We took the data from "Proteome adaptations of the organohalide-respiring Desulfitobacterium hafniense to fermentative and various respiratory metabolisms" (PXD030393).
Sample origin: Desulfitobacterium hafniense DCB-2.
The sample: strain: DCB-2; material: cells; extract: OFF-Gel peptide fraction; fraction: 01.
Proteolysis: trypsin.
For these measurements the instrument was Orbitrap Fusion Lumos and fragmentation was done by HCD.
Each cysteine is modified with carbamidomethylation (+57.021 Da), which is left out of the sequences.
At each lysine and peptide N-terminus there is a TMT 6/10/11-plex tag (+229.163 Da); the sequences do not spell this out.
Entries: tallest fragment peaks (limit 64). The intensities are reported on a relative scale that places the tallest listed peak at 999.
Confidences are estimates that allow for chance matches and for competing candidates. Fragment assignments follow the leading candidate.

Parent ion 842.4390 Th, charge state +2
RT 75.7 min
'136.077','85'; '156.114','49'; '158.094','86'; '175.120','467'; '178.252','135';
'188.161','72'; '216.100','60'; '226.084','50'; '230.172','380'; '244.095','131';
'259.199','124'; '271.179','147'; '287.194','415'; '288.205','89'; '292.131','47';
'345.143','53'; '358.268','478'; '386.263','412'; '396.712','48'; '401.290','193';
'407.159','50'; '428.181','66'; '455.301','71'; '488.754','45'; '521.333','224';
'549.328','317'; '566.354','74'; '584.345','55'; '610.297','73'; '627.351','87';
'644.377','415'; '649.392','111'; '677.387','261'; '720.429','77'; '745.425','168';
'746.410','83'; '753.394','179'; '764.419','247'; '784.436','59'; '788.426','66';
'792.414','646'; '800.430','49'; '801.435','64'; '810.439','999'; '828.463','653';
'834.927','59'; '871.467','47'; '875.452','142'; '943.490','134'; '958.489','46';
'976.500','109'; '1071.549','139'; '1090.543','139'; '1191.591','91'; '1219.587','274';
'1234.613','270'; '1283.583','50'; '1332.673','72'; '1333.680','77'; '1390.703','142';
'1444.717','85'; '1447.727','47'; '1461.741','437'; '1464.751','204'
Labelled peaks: 810.439 (precursor-CH4SO^2) | 828.463 (y7-CH4SO) | 792.414 (b5) | 358.268 (a2) | 175.120 (y1) | 644.377 (y5) | 287.194 (b1) | 386.263 (b2) | 230.172 (intact tag) | 549.328 (b3) | 1219.587 (b9-CH4SO) | 1234.613 (y10-CH4SO) | 677.387 (b4) | 764.419 (a5) | 521.333 (a3) | 401.290 (y3) | 745.425 (y6) | 271.179 (y2-NH3) | 875.452 (b6-CH4SO) | 1090.543 (b8-CH4SO) | 1071.549 (y9-CH4SO) | 943.490 (y8-CH4SO) | 244.095 (internal QD) | 259.199 (a1) | 649.392 (a4) | 976.500 (b7-CH4SO) | 288.205 (y2) | 627.351 (y5-NH3) | 158.094 (y1-NH3) | 136.077 (Imm-Y) | 1333.680 (y11-CH4SO) | 1332.673 (b10-CH4SO) | 216.100 (internal TN) | 345.143 (internal TNE) | 1283.583 (b9) | 407.159 (internal YQD) | 292.131 (internal YQ)
Candidate peptides:
#1 GVYQDM(+15.99)TNEILR: 0.99
Share of listed intensity explained: 78%
Neutral mass: 1682.863 Da
Order not fixed by the main ion series: N8-E9